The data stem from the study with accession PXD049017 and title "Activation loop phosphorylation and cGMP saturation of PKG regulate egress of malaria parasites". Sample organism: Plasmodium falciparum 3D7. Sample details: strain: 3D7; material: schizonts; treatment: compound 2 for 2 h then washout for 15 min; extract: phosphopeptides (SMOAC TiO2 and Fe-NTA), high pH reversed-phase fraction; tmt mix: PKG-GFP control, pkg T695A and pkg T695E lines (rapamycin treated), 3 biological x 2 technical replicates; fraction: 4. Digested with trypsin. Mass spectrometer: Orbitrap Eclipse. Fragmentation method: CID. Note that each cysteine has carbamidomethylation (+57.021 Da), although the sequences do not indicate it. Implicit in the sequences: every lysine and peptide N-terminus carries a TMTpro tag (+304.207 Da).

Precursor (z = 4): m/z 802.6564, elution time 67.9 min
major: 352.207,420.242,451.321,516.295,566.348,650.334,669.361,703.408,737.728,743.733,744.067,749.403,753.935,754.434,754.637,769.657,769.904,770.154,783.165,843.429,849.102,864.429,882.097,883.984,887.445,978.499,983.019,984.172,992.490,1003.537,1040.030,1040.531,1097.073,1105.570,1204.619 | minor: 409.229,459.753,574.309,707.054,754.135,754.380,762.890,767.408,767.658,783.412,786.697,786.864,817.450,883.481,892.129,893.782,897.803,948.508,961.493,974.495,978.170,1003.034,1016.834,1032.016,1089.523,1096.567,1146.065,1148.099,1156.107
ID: DTEVDQINNKES(ph)DITNHDK
Posterior probability: 99%
Other contenders: n/a
Mods: phosphorylation on S12
Formula: C113[13C]21H219N30[15N]6O51P
Theoretical neutral mass: 3206.5914 Da
Error: +1.6 ppm
Matched intensity: 42%
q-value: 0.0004
Protein match: Uncharacterized protein (PF3D7_0824800, Q8IB82)
Species: Plasmodium falciparum
Neutral mass: 3206.596 Da
Assigned peaks:
m/z 352.21: y3²⁺
m/z 409.23: y4²⁺
m/z 420.24: b1
m/z 451.32: y1
m/z 459.75: y5²⁺
m/z 516.30: y6²⁺
m/z 566.35: y2
m/z 650.33: b3
m/z 703.41: y3
m/z 749.40: b4
m/z 817.45: y4
m/z 864.43: b5
m/z 883.48: b10²⁺
m/z 883.98: b10²⁺ M+1
m/z 992.49: b6
m/z 1003.03: y12-H3PO4²⁺
m/z 1040.03: b13-H3PO4²⁺
m/z 1040.53: b13-H3PO4²⁺ M+1
m/z 1096.57: b14-H3PO4²⁺
m/z 1097.07: b14-H3PO4²⁺ M+1
m/z 1105.57: b7